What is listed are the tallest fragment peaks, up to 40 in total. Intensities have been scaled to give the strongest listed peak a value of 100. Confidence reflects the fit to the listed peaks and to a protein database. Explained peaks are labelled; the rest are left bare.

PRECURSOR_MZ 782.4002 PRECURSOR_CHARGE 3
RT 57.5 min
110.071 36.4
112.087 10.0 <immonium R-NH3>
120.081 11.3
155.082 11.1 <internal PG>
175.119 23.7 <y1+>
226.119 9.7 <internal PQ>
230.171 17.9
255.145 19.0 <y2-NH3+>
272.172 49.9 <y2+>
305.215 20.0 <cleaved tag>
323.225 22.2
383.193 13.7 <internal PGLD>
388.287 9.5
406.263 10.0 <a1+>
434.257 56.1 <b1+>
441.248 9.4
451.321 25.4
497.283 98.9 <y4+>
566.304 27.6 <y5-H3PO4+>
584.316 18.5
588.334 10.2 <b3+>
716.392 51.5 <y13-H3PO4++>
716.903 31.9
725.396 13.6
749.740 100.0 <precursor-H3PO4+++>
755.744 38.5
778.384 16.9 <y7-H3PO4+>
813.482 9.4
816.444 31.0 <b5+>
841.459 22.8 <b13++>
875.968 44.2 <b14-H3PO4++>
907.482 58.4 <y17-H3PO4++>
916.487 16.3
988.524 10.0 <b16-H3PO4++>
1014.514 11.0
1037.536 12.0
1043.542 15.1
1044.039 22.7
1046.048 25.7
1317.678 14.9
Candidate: [+304.2071]-EPGLDLSLSPRPDS[+79.9663]PQPR 90%
Modified residues: a TMTpro tag on the N-terminus and phosphorylation on S14
Formula: C92[13C]7H163N26[15N]2O35P
Error: +1.7 ppm
Matched intensity: 66%
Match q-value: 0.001
Source protein: Protein phosphatase 1 regulatory subunit 35 (PPP1R35, Q8TAP8)
Protein positions: 39-56
Species: Homo sapiens
Specificity: one end was not made by the enzyme
Residues whose order the peaks leave open: P2-G3, L4-D5, L6-D13, P15-Q16

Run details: Material from Homo sapiens was analysed. Sample conditions: strain: HEC-50B; material: cells; time: 12 days culture; extract: phosphopeptides (Fe-NTA enrichment); mixed conditions: wild type and MAPK14 knockout, 2D monolayer and 3D spheroid; fraction: 2. The peptides come from proteins digested with trypsin. The mass spectrometer used was Orbitrap Exploris 480, with HCD as the fragmentation method.